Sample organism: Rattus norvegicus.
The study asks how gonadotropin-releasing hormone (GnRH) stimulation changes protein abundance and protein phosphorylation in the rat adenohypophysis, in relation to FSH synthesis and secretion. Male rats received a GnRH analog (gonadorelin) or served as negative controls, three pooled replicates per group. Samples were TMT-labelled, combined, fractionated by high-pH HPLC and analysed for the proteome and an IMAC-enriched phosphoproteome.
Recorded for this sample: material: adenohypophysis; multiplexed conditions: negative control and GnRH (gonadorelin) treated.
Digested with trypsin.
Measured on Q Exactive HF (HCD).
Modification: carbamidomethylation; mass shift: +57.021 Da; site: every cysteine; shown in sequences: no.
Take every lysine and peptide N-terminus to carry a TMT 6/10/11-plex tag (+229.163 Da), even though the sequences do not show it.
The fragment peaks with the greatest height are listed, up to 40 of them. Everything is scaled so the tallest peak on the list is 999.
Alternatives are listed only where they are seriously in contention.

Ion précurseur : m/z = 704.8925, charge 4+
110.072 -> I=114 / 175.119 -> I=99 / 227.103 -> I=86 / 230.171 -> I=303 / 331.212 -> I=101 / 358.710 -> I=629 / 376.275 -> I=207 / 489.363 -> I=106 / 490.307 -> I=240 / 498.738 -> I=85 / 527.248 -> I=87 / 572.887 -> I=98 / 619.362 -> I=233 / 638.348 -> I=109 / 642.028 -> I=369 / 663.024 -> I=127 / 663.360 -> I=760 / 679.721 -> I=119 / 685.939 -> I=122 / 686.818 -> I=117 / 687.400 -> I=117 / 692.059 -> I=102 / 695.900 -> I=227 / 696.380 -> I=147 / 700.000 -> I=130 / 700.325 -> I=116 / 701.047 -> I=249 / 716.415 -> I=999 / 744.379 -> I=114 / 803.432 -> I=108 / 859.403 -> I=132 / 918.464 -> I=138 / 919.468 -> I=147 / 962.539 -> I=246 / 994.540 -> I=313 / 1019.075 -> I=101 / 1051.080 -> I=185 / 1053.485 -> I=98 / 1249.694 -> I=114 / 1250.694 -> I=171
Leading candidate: KEAKPEPM(+15.99)EEDLPENK
Reliability: probable, 90%
Modified residues: oxidation on M8 | Calculated monoisotopic mass: 2815.5449 Da | Precursor mass error: -1.4 ppm | Share of listed intensity explained: 52% | Bonds covered: 6 of 15 | Stretches of unproven order: K1-K4, P5-E6, P7-D11, E14-N15
Interpreted peaks: [(227.10, "internal PE"), (230.17, "cleaved tag"), (358.71, "y4++"), (376.28, "y1"), (572.89, "b4++"), (619.36, "y3"), (663.36, "b11+++"), (685.94, "b6++"), (701.05, "b12+++"), (716.42, "y4"), (994.54, "b11++"), (1051.08, "b12++")]